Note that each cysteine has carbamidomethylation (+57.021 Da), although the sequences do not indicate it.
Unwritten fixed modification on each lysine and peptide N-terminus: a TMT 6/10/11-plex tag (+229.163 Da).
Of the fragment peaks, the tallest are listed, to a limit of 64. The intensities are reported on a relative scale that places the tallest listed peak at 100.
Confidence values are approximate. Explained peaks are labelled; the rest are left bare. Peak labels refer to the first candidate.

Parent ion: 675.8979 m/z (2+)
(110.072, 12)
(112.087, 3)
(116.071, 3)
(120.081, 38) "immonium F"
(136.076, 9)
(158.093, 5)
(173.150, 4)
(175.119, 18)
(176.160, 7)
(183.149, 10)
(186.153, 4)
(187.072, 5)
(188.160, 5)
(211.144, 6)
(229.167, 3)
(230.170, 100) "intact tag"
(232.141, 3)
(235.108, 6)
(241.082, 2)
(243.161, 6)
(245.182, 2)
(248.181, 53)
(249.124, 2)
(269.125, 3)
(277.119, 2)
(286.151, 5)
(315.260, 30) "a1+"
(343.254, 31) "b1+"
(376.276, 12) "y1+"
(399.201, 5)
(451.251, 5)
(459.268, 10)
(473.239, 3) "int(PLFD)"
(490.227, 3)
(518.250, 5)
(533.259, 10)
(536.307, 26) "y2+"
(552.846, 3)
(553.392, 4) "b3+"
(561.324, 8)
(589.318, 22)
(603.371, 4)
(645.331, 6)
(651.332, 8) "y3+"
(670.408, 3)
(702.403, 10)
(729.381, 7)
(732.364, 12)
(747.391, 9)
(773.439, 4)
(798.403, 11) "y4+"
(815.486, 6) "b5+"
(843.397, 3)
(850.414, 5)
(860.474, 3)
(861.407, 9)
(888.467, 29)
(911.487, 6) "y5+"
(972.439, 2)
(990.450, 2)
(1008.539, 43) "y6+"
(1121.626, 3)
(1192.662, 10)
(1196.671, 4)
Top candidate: LPLFDCK (0.99)
Modified residues: only the fixed ones; Formula: C57[13C]8H105N11[15N]2O15S; Calculated monoisotopic mass: 1349.7783 Da; Protein match: Ribulose bisphosphate carboxylase small subunit (cbbS, Q31NB2); Residues: 60-66; Species: Synechococcus elongatus; Neutral mass: 1349.781 Da; Order taken from the database: none
Likely also present: GMDITIVTSANSDEEGR (3+, m/z 675.33): 175.119 y1+, 232.141 y2+, 490.227 y4+, 533.259 b3+, 747.391 b5+, 860.474 b6+

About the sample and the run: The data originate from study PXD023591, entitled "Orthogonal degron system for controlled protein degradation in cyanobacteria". Sample species: Synechococcus elongatus PCC 7942 = FACHB-805. Conditions of this sample: strain: PCC 7942; method: TMT labelling, nanoLC-MS/MS Q Exactive HF-X, HCD DDA; mixed conditions: uninduced, 2 h induced, 4 h induced degron system (3 replicates each). The digesting enzyme was trypsin.